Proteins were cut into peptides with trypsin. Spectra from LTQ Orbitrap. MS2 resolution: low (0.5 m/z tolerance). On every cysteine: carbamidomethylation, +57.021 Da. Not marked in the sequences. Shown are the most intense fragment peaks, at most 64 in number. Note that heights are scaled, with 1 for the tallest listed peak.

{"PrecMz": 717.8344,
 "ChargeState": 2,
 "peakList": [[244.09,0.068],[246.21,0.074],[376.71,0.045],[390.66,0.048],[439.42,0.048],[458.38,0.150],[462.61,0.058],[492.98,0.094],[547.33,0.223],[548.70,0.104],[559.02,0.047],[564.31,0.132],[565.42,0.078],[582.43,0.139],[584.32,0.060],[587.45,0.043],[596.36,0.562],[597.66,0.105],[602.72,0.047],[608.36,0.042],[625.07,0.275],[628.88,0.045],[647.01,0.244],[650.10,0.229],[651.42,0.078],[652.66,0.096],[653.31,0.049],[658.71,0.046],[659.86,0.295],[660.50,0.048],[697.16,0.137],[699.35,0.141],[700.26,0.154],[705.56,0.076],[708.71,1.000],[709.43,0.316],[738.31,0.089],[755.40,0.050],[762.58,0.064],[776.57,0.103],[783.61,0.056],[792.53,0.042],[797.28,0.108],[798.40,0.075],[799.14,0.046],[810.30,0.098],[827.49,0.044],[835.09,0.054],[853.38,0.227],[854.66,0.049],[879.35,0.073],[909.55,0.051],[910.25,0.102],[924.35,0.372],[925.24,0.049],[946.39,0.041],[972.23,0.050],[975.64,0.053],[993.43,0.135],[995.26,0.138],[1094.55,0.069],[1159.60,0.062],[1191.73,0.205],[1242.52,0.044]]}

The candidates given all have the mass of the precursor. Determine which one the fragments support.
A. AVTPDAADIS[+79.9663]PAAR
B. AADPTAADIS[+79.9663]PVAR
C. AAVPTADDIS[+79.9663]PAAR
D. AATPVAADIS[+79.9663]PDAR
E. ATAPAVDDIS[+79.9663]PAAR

Candidate D: AATPVAADIS[+79.9663]PDAR. Totals of matched b and y ions: 3 for A, 3 for B, 8 for C, 17 for D and 9 for E.

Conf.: 99%
Peak annotations: 246.21 = y_2, 458.38 = y_4, 625.07 = y_5, 738.31 = y_6, 853.38 = y_7, 924.35 = y_8, 995.26 = y_9, 1094.55 = y_10, 1191.73 = y_11, 596.36 = y_11^2, 647.01 = y_12^2, 244.09 = b_3, 582.43 = b_7, 697.16 = b_8, 810.30 = b_9, 755.40 = y_7-H3PO4, 547.33 = y_11-H3PO4^2, 564.31 = b_7-H2O, 792.53 = b_9-H2O, 879.35 = b_10-H3PO4, 1242.52 = b_13-H2O, 708.71 = precursor-H2O^2, 925.24 = y_8+i